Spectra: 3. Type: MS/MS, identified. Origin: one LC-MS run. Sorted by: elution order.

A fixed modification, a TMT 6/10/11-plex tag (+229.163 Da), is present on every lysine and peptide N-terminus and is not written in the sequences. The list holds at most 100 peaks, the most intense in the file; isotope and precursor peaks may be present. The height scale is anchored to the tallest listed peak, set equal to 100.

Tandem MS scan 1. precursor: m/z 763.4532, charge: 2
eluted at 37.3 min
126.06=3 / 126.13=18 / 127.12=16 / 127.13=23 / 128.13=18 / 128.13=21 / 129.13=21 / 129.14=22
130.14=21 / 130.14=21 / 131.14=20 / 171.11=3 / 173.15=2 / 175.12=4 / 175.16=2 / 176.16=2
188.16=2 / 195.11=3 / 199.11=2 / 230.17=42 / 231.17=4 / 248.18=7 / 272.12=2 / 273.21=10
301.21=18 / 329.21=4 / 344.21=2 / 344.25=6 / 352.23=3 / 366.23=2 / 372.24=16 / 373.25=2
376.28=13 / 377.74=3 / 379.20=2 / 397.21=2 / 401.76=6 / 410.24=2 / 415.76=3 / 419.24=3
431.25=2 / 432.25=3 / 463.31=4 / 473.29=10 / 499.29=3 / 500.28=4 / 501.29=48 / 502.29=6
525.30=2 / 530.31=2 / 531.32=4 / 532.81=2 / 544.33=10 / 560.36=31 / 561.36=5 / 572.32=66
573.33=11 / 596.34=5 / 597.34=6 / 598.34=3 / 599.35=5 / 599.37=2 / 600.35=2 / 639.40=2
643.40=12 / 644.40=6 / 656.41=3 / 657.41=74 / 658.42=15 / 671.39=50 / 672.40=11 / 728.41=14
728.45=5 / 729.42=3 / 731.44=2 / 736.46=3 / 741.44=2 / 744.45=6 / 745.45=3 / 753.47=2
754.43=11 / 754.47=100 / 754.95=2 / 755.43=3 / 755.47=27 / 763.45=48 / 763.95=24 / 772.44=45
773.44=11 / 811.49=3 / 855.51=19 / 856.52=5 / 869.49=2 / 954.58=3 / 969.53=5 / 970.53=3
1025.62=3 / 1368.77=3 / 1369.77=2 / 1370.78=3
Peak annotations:
y5+: 754.47
y4+: 657.41
b4+: 572.32
b5+: 671.39
b3+: 501.29
precursor++: 763.45
b6+: 772.44
whole tag: 230.17
y3+: 560.36
y5+ isotope: 755.47
precursor++ isotope: 763.95
reporter: 127.13
reporter: 129.14
reporter: 129.13
reporter: 130.14
reporter: 128.13
reporter: 130.14
reporter: 131.14
y6+: 855.51
reporter: 126.13
b1+: 301.21
reporter: 128.13
b2+: 372.24
reporter: 127.12
y4+ isotope: 658.42
y1+: 376.28
a5+: 643.40
b6-H2O+: 754.43
b6+ isotope: 773.44
b4+ isotope: 573.33
b5+ isotope: 672.40
a1+: 273.21
a3+: 473.29
a4+: 544.33
b3+ isotope: 502.29
a2+: 344.25
a5+ isotope: 644.40
a6+: 744.45
y6+ isotope: 856.52
y3+ isotope: 561.36
y2+: 463.31
whole tag isotope: 231.17
PP internal: 195.11
b6-H2O+ isotope: 755.43
y7+: 954.58
a6+ isotope: 745.45
y8+: 1025.62
y5-H2O+: 736.46
y5++: 377.74
AV internal: 171.11
b7+: 869.49
y4-H2O+: 639.40
AEA internal: 272.12
TP internal: 199.11
b2+ isotope: 373.25
PPPS internal: 379.20
Peptide call: AAEAVTPPPSK, 99%
Precursor mass error: +0.1 ppm; Bond coverage: 10 of 10

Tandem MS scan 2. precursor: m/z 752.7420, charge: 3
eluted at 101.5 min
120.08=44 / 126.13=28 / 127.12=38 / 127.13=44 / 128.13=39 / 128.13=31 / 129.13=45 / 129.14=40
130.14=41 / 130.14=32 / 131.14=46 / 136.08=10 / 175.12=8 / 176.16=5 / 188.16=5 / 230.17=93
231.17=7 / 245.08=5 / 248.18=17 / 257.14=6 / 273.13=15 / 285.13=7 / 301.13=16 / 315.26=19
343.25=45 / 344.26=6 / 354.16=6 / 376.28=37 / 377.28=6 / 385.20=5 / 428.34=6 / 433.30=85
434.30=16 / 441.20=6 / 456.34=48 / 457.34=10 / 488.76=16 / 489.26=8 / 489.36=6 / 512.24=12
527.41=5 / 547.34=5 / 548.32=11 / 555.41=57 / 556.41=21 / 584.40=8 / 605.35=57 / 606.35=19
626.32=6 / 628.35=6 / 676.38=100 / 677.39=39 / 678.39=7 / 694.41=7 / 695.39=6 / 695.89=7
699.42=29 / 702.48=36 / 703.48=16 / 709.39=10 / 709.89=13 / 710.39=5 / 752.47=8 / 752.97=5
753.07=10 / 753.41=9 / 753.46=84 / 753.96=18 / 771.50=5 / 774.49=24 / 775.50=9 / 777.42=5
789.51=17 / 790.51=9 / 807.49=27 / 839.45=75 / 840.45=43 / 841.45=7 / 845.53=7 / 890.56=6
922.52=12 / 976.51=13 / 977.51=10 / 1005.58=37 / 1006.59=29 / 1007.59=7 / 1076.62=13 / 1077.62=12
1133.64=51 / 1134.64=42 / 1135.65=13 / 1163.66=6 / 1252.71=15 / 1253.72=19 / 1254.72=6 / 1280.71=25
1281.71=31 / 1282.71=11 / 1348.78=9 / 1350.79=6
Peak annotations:
y5+: 676.38
whole tag: 230.17
y2+: 433.30
y6+: 839.45
b3+: 555.41
y4+: 605.35
b9+: 1133.64
b2+: 456.34
reporter: 131.14
b1+: 343.25
reporter: 129.13
reporter: 127.13
imm F: 120.08
y6+ isotope: 840.45
b9+ isotope: 1134.64
reporter: 130.14
reporter: 129.14
y5+ isotope: 677.39
reporter: 128.13
reporter: 127.12
y1+: 376.28
b7+: 1005.58
b4+: 702.48
reporter: 130.14
b10+ isotope: 1281.71
reporter: 128.13
b7+ isotope: 1006.59
reporter: 126.13
b10+: 1280.71
b3+ isotope: 556.41
a1+: 315.26
a10+ isotope: 1253.72
y4+ isotope: 606.35
b5+: 789.51
HY internal: 301.13
y2+ isotope: 434.30
b4+ isotope: 703.48
y7++: 488.76
a10+: 1252.71
HY-CO internal: 273.13
y7+: 976.51
b11++ isotope: 709.89
b8+: 1076.62
b9+ 2nd isotope: 1135.65
b8+ isotope: 1077.62
y3+: 548.32
b10+ 2nd isotope: 1282.71
b11++: 709.39
y7+ isotope: 977.51
b2+ isotope: 457.34
imm Y: 136.08
b5+ isotope: 790.51
y7++ isotope: 489.26
y6+ 2nd isotope: 841.45
FH internal: 285.13
whole tag isotope: 231.17
y5+ 2nd isotope: 678.39
b7+ 2nd isotope: 1007.59
b1+ isotope: 344.26
a2+: 428.34
y10++: 626.32
b6+: 890.56
a10+ 2nd isotope: 1254.72
y1+ isotope: 377.28
FH-CO internal: 257.14
b11++ 2nd isotope: 710.39
a3+: 527.41
b5-H2O+: 771.50
Peptide call: LLVFSTDAGFHYAGDGK, 99%
Precursor mass error: +2.2 ppm; Bond coverage: 16 of 16; Organism: Drosophila melanogaster
Likely co-fragmented peptide: LLQDLFNGK (2+), giving y3+ 547.34, b3+ 584.40, y4+ 694.41, b4+ 699.42, y5+ 807.49, y6+ 922.52, y8+ 1163.66

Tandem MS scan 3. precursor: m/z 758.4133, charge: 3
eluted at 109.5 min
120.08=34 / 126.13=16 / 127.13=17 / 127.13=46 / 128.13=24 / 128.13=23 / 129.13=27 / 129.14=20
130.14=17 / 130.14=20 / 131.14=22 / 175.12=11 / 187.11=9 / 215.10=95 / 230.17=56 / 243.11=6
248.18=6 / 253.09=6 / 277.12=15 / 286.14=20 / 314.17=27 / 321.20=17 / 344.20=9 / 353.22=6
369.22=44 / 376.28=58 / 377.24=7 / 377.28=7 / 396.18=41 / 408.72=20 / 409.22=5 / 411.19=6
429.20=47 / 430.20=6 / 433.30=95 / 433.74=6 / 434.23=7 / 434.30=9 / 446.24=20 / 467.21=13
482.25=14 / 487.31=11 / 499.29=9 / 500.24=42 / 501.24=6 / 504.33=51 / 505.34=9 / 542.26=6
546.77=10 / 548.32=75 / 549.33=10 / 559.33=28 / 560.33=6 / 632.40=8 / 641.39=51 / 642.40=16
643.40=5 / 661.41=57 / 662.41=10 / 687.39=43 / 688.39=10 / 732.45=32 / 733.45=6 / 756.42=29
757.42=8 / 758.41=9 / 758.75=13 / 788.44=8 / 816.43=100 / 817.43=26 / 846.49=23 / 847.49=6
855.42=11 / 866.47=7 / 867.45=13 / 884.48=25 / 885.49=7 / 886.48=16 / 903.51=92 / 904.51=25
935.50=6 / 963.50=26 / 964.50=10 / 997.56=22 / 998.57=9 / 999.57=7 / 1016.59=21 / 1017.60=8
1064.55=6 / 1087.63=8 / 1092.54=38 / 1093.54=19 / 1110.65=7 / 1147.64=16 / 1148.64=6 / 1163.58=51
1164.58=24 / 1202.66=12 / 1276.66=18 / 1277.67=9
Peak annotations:
b5+: 816.43
y1+: 376.28
whole tag: 230.17
b8+: 1163.58
y3+: 641.39
y2+: 504.33
reporter: 127.13
b4+: 687.39
ELQE internal: 500.24
b7+: 1092.54
imm F: 120.08
y4+: 756.42
b3+: 559.33
reporter: 129.13
EAL internal: 314.17
b5+ isotope: 817.43
b6+: 963.50
y5+: 884.48
b8+ isotope: 1164.58
reporter: 128.13
reporter: 128.13
y6+: 997.56
reporter: 131.14
reporter: 129.14
b2+: 446.24
reporter: 130.14
b7+ isotope: 1093.54
b9+: 1276.66
reporter: 130.14
y3++: 321.20
reporter: 127.13
y3+ isotope: 642.40
reporter: 126.13
y5-NH3+: 867.45
precursor+++ isotope: 758.75
y2-NH3+: 487.31
b4+ isotope: 688.39
b6+ isotope: 964.50
precursor+++: 758.41
y2+ isotope: 505.34
y6+ isotope: 998.57
b9+ isotope: 1277.67
y6++: 499.29
y4+ isotope: 757.42
a5+: 788.44
y5-H2O+: 866.47
y5+ isotope: 885.49
y1+ isotope: 377.28
y5-NH3++: 434.23
y6+ 2nd isotope: 999.57
y7+: 1110.65
y5-H2O++: 433.74
a7+: 1064.55
b3+ isotope: 560.33
ELQE internal isotope: 501.24
a6+: 935.50
y3+ 2nd isotope: 643.40
Peptide call: SELQEFEALLQDHQK, 99%
Precursor mass error: +3.3 ppm; Bond coverage: 13 of 14; Organism: Drosophila melanogaster

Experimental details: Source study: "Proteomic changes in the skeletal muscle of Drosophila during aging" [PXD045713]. The biological material was derived from Drosophila melanogaster. Experimental condition: run type: fraction series; strain: w1118; material: thorax (skeletal muscle), male; mixed conditions: age 1 week and 8 weeks; fraction: 13. Protein cleavage by trypsin. Setup: Orbitrap Fusion, HCD.